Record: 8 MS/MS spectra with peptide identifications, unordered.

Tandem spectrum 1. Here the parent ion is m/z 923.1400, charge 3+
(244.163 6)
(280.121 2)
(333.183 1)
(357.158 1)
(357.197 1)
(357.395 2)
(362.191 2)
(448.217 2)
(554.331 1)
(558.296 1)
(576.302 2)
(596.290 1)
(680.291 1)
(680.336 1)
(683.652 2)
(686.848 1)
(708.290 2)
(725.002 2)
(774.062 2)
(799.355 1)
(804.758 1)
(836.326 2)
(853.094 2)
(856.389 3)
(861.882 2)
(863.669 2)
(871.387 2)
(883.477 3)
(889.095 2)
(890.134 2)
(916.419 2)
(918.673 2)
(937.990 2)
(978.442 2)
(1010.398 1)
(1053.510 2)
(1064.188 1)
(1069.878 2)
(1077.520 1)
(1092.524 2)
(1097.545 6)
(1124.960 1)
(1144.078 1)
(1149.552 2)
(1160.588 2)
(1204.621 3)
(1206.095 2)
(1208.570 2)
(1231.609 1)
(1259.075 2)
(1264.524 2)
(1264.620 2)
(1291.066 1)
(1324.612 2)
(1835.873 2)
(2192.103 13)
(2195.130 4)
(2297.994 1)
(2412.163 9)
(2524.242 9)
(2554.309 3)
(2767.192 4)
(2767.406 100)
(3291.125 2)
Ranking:
- NVFSKPGYC(+57.02)PEYRVPC(+57.02)PFVLIPK [90%]
Theoretical neutral mass: 2766.4026 Da; Protein's organism: Mus musculus
Fragment annotation:
mz,ion
244.163,y2+
448.217,b4+
558.296,b5-H2O+
937.990,y15++
1149.552,b19++
1160.588,y19++
1206.095,b20++
2192.103,y18+
2524.242,b21+
2554.309,y21+
2767.406,prec+

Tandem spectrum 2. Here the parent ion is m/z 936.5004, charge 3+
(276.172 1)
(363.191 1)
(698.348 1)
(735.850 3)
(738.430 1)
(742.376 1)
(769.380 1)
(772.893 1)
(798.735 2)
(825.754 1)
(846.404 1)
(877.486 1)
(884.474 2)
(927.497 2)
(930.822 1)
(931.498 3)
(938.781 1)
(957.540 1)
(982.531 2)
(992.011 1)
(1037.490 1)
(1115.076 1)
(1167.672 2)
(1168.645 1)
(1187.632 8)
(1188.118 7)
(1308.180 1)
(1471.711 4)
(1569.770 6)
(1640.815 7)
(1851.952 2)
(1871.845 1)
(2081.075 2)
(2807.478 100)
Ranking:
- ASFKPAEDLC(+57.02)TLHVAPILDNQAVAVK [90%]
Theoretical neutral mass: 2806.4688 Da; Protein's organism: Mus musculus
Fragment annotation:
mz,ion
735.850,b13++
846.404,b8+
930.822,prec-NH3+++
957.540,y9+
982.531,b18++
1167.672,y11+
1187.632,y22++
1569.770,b14+
1640.815,b15+
2807.478,prec+

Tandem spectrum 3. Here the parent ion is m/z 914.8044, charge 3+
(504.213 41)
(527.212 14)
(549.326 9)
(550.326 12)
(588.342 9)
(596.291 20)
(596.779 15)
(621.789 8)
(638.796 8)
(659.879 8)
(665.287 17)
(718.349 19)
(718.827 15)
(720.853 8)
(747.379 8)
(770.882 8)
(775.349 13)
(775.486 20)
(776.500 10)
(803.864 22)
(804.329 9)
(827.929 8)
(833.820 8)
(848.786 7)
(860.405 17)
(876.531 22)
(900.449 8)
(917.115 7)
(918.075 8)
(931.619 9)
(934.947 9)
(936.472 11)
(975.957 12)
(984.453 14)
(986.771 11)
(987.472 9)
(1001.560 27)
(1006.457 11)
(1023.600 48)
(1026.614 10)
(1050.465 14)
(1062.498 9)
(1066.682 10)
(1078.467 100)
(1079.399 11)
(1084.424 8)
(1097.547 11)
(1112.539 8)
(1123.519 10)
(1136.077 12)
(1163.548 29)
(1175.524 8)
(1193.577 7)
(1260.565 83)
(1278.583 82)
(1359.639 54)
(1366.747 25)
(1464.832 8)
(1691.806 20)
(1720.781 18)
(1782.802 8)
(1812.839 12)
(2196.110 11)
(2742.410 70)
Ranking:
- HENFHGGLDAISVGDGLFTILTTLSK [90%]
Theoretical neutral mass: 2741.4024 Da; Protein's organism: Mus musculus
Fragment annotation:
mz,ion
504.213,b9++
549.326,y5+
596.291,b11++
665.287,b5+
775.349,b15++
775.486,y7+
803.864,b16++
860.405,b17++
876.531,y8+
975.957,b19-NH3++
984.453,b19++
1023.600,y9+
1050.465,a10+
1078.467,b10+
1097.547,b21++
1260.565,b12-H2O+
1278.583,b12+
1359.639,b13-H2O+
1464.832,y14+
2742.410,prec+

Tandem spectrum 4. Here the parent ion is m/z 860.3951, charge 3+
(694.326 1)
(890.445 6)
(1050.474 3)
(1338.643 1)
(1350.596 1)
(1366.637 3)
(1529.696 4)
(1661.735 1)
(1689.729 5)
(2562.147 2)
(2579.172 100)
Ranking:
- NPLRYYYVC(+57.02)HYC(+57.02)PVGNYQGR [90%]
Theoretical neutral mass: 2578.1634 Da; Protein's organism: Mus musculus
Fragment annotation:
mz,ion
694.326,y6+
890.445,y8+
1050.474,y9+
1338.643,a10+
1350.596,y11+
1366.637,b10+
1529.696,b11+
1661.735,a12+
1689.729,b12+
2579.172,prec+

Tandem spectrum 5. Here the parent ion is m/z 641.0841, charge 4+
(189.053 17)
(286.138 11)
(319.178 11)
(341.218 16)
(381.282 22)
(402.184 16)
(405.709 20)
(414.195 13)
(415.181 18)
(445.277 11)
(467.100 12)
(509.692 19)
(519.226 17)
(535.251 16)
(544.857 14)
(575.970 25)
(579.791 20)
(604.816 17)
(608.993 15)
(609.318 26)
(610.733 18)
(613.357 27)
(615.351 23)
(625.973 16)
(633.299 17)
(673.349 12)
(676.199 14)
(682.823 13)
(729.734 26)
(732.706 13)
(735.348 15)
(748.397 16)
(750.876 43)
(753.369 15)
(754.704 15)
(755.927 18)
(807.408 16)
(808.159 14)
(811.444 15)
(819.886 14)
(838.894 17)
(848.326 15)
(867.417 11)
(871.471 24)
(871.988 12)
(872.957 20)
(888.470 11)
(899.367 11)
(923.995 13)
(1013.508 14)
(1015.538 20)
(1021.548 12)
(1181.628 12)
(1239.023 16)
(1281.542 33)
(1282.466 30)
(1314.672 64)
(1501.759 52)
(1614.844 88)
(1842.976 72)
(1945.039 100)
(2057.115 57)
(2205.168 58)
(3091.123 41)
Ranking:
- EDIFLTTKLWC(+57.02)TFHRPELVR [90%]
Theoretical neutral mass: 2560.3260 Da; Protein's organism: Mus musculus
Fragment annotation:
mz,ion
613.357,y5+
750.876,y11++
807.408,y12++
811.444,y19+++
819.886,b13-NH3++
871.471,y13++
1314.672,y10+
1842.976,y14+
2057.115,y16+

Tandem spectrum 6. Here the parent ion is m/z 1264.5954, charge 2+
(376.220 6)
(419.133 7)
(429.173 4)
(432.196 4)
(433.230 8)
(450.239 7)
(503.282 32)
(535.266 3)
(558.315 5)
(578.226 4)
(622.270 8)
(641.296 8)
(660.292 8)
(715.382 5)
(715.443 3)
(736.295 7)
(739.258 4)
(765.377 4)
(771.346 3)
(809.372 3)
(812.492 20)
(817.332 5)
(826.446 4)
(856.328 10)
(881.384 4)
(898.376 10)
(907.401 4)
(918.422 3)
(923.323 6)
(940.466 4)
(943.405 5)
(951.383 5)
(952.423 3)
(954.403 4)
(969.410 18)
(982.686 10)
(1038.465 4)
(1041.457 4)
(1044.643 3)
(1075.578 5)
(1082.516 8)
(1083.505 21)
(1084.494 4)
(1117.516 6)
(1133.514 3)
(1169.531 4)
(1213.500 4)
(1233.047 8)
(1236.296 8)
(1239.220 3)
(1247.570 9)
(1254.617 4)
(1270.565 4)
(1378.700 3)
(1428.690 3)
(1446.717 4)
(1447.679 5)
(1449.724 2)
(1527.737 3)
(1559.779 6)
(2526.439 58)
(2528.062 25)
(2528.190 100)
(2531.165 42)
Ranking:
- IYTFDEEAISTDDSEPLVQLDK [90%]
Theoretical neutral mass: 2527.1854 Da; Protein's organism: Mus musculus
Fragment annotation:
mz,ion
503.282,y4+
715.443,y6+
812.492,y7+
898.376,b7+
969.410,b8+
1082.516,b9+
1117.516,y20-H2O++
1169.531,b10+
1270.565,b11+
1428.690,y13-H2O+
1446.717,y13+
1559.779,y14+
2528.190,prec+

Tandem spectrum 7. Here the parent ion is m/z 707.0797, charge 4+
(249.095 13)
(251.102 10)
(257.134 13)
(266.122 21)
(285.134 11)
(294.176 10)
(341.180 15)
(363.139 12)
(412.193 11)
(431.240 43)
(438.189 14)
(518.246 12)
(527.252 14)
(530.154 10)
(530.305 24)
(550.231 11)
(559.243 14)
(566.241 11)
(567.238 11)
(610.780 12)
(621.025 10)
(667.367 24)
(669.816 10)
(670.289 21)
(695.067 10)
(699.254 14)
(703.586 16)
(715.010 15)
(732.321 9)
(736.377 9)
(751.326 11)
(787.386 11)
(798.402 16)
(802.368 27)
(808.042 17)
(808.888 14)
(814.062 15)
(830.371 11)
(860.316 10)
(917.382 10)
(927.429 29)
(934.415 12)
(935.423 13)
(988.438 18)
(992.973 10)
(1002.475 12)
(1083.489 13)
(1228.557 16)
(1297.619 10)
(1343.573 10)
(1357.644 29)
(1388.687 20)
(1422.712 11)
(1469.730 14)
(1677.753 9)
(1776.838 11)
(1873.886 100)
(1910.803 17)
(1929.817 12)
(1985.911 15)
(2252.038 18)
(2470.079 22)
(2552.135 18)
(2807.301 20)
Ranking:
- EGSIWNHQPC(+57.02)FLKDWEMHVHFK [90%]
Theoretical neutral mass: 2824.3002 Da; Protein's organism: Mus musculus
Fragment annotation:
mz,ion
294.176,y2+
431.240,y3+
438.189,WNH internal
518.246,PC(+57.02)FL internal
530.305,y4+
667.367,y5+
669.816,y10-H2O++
670.289,b6-NH3+
798.402,y6+
934.415,b8-H2O+
935.423,b8-H2O+ 13C
992.973,y15-NH3++
1228.557,y9+
1469.730,y11+
1776.838,y13+
1873.886,y14+

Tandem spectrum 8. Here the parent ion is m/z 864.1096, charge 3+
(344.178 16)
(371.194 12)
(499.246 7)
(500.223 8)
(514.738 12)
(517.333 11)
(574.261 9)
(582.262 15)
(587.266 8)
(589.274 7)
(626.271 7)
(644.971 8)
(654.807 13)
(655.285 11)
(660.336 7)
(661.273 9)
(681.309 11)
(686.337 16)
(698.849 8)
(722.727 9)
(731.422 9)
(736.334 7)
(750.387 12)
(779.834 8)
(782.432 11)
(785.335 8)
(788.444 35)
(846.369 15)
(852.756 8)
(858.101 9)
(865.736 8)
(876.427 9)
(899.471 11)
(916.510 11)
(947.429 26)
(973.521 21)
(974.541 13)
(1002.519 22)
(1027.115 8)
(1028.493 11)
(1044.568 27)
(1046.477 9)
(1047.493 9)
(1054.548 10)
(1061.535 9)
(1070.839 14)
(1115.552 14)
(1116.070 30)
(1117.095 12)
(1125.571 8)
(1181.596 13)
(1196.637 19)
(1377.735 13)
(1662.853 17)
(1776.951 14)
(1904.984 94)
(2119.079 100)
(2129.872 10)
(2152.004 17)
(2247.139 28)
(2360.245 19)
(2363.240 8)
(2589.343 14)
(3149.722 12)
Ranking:
- TEIQDVELSELHPGPYLQGIHSK [90%]
Theoretical neutral mass: 2589.3075 Da; Protein's organism: Mus musculus
Fragment annotation:
mz,ion
344.178,b3+
371.194,EIQ internal
587.266,b5+
686.337,b6+
858.101,prec-H2O+++
1002.519,y18++
1115.552,y20-NH3++
1196.637,y11+
1662.853,y15+
1904.984,y17+
2119.079,y19+
2247.139,y20+
2360.245,y21+

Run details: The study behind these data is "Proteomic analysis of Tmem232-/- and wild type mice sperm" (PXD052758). Organism(s): Mus musculus. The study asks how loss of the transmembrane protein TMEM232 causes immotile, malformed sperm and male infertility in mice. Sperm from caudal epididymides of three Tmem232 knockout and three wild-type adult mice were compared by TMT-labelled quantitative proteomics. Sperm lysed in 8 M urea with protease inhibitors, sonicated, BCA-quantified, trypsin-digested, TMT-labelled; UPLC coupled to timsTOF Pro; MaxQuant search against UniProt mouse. Proteins were cut into peptides with trypsin. Tandem mass spectra were obtained on timsTOF Pro. Fragment peaks have been charge-reduced to 1+ wherever their charge could be determined.